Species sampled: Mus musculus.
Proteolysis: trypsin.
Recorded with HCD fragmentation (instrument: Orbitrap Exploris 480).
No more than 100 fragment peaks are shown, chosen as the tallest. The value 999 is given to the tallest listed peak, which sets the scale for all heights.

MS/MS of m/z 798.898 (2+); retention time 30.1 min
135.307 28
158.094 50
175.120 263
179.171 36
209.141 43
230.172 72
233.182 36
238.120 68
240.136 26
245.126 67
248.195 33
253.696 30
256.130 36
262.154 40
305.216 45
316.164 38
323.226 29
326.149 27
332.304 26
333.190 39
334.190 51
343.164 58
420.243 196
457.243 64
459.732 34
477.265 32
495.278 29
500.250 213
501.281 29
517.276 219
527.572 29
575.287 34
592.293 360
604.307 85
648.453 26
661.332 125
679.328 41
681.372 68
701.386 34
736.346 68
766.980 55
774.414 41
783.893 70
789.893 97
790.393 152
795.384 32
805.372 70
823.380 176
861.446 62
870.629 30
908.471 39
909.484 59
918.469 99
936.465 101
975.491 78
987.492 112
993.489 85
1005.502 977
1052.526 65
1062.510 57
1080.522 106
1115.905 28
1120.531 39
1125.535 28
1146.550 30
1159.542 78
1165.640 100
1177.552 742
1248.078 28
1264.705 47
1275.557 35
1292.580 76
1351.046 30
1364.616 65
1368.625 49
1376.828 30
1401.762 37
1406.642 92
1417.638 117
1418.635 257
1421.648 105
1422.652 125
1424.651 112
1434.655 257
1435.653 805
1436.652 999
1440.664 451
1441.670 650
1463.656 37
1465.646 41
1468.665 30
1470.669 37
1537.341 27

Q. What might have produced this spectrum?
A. {"(tmtpro)-DGDSGSLGSPSASR": "high, 99%"}

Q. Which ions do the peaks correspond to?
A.
1005.502: y11
592.293: b3
175.120: y1
517.276: y5
500.250: y5-NH3
420.243: b1
823.380: b6
790.393: precursor-H2O^2+ isotope
661.332: y7
987.492: y11-H2O
1080.522: b9
936.465: b7
918.469: y10
789.893: precursor-H2O^2+
993.489: b8
604.307: y6
805.372: b6-H2O
238.120: int. PSA-H2O
736.346: b5
245.126: y2-NH3
1052.526: a9
861.446: y9
343.164: int. SPSA
1062.510: b9-H2O
158.094: y1-NH3
305.216: whole tag
774.414: y8
679.328: b4
262.154: y2
1120.531: y12
333.190: y3
908.471: a7
316.164: y3-NH3
256.130: int. PSA
477.265: b2
795.384: a6

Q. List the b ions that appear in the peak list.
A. b1, b2, b3, b4, b5, b6, b7, b8 and b9.

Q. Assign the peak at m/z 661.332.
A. The ion observed at m/z 661.332 is y7. It represents the last 7 residues (GSPSASR), charge 1+.

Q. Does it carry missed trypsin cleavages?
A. Missed cleavages: none.